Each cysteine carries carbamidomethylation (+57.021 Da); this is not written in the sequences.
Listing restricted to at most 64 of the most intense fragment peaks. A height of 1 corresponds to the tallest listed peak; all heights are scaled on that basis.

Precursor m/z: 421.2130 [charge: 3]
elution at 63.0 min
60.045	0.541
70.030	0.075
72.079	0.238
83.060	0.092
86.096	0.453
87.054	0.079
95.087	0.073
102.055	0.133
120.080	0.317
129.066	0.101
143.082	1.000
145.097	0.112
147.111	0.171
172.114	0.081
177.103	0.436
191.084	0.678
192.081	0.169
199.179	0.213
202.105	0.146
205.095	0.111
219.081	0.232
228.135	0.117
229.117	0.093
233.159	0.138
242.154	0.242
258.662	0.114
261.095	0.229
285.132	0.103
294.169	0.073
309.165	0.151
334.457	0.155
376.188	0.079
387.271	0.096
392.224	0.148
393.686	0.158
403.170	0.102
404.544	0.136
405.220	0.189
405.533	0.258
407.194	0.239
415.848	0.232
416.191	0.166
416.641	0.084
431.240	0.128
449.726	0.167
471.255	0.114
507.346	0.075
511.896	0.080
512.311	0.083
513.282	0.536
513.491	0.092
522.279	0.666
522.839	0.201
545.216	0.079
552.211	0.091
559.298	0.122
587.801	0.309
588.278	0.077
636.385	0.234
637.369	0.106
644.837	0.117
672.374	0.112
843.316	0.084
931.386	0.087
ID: SMEELLQHFK
Match confidence: very high
Next best: none
PTMs: none | Molecular formula: C56H88N14O17S | Error: -0.1 ppm | Share of listed intensity explained: 36% | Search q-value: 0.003 | Specificity: one end was not made by the enzyme | Stretches of unproven order: E3-L5, H8-F9
Identified fragments:
60.045 a(1)
86.096 Imm-L/I
102.055 Imm-E
120.080 Imm-F
147.111 y(1)
191.084 a(2)
219.081 b(2)
431.240 y(3)
513.282 y(8)-H2O 2+
522.279 y(8) 2+
559.298 y(4)
587.801 y(9) 2+
672.374 y(5)

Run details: organism=Morus alba. Conditions of this sample: material: suspension culture cells; extract: total protein, phenol extraction, tryptic digest; time: 24 h. Enzyme: trypsin. The mass spectrometer used was 6550 iFunnel Q-TOF LC/MS, with CID as the fragmentation method.